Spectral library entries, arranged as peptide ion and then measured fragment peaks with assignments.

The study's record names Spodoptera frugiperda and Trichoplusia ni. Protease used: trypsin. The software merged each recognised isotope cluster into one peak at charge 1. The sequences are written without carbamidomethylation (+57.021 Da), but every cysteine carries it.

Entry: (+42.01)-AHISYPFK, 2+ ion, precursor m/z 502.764
110.072 100 immonium H
120.081 20 immonium F
129.102 42 y(1)-H2O
130.086 37 y(1)-NH3
136.076 13 immonium Y
143.118 5
147.113 49 y(1)
156.077 2
157.133 5
169.133 3
170.092 6
171.113 2
173.129 2 internal IS-CO
175.119 5
183.113 2 internal IS-H2O
185.128 5
185.165 2
197.128 3
200.139 4
201.123 3 internal IS
215.139 10
217.134 17 internal PF-CO
218.096 4
223.121 7 a(2)
223.155 11 internal HI-CO
228.134 2
233.103 4 b(2)-H2O
233.165 3
242.186 4
243.134 25
245.128 13 internal PF
251.114 84 b(2)
251.150 8 internal HI
260.197 34
276.171 3 y(2)-H2O
294.181 16 y(2)
320.171 2 internal HIS-H2O
336.203 5 a(3)
338.180 2 internal HIS
346.177 3
348.156 2 internal SYP
356.218 2
364.198 19 b(3)
371.229 5
373.224 3 y(3)-H2O
389.239 3
391.234 46 y(3)
433.219 29 b(4)-H2O
451.229 18 b(4)
483.235 5
554.297 6 y(4)
568.287 3
569.302 2
578.270 3
586.297 3 a(5)
596.282 36 b(5)-H2O
614.292 6 b(5)
641.329 10 y(5)
645.393 3
711.343 2 b(6)
754.412 10 y(6)
758.475 2
891.472 7 y(7)
1004.514 2 prec
Match probability: 99%

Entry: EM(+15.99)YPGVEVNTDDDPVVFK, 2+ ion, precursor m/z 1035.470
110.072 8
120.081 16 immonium F
129.102 28 y(1)-H2O
130.086 10 y(1)-NH3
136.076 45 immonium Y
147.113 25 y(1)
153.102 14
155.082 28 internal PG
167.081 10
169.133 8 internal PV-CO
175.119 17
185.092 7
195.076 10
196.061 30
197.128 14 internal PV
201.105 9
201.124 6 internal VE-CO
213.087 14 b(2)-CH4SO
226.155 29
229.118 7 internal VE
254.150 27 internal PGV
259.075 66 b(2)-H2O
276.171 7 y(2)-H2O
277.085 72 b(2)
286.139 5 internal GVE
294.181 50 y(2)
296.196 17 internal PVV
318.146 8 internal YPG
337.187 8
355.198 7
365.183 5
376.150 13 b(3)-CH4SO
383.192 45 internal PGVE
389.218 11
393.250 27 y(3)
394.144 9
417.212 5 internal YPGV
422.138 24 b(3)-H2O
440.148 12 b(3)
482.261 16 internal PGVEV
519.187 5 b(4)-H2O
561.179 7
576.211 11 b(5)-H2O
589.371 100 y(5)
596.304 6 internal PGVEVN
629.290 5 b(6)-CH4SO
665.295 6
704.397 13 y(6)
757.294 6
798.407 15
812.374 5
819.428 9 y(7)
862.408 8
927.408 7
934.454 7 y(8)
1017.479 9 y(9)-H2O
1024.420 6
1042.431 30
1149.541 27 y(10)
1205.507 8
1248.611 20 y(11)
1359.640 6 y(12)-H2O
1377.653 22 y(12)
1630.796 36 y(15)
Match probability: 99%